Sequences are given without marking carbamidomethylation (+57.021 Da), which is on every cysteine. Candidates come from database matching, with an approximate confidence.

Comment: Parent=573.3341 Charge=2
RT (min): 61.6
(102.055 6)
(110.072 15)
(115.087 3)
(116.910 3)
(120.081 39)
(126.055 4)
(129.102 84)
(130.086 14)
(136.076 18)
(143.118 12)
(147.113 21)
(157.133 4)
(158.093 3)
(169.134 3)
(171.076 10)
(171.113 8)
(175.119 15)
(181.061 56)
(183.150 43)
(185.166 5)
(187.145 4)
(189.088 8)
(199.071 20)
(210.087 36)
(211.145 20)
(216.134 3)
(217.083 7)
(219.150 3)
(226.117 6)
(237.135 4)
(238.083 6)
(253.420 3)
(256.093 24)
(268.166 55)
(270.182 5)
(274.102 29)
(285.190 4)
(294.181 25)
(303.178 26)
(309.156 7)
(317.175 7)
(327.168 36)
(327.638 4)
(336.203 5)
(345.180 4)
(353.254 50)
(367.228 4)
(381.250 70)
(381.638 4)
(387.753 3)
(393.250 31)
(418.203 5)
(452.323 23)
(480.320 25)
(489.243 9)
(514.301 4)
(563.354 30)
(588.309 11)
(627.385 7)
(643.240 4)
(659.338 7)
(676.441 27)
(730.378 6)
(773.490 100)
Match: ESGVPLGLVFK 0.99
Monoisotopic mass: 1144.6492 Da
Bond coverage: 8 of 10
Fragment ions: 102.055 -> a1; 120.081 -> Imm-F; 129.102 -> y1-H2O; 130.086 -> y1-NH3; 147.113 -> y1; 189.088 -> a2; 199.071 -> b2-H2O; 217.083 -> b2; 256.093 -> b3-H2O; 268.166 -> internal PLG; 270.182 -> internal GLV; 274.102 -> b3; 294.181 -> y2; 381.250 -> internal PLGL; 393.250 -> y3; 480.320 -> internal PLGLV; 563.354 -> y5; 627.385 -> internal PLGLVF; 676.441 -> y6; 773.490 -> y7

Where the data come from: Sample conditions: material: cell pellet. Digestion of the proteins employed trypsin. Acquisition was done on Q Exactive.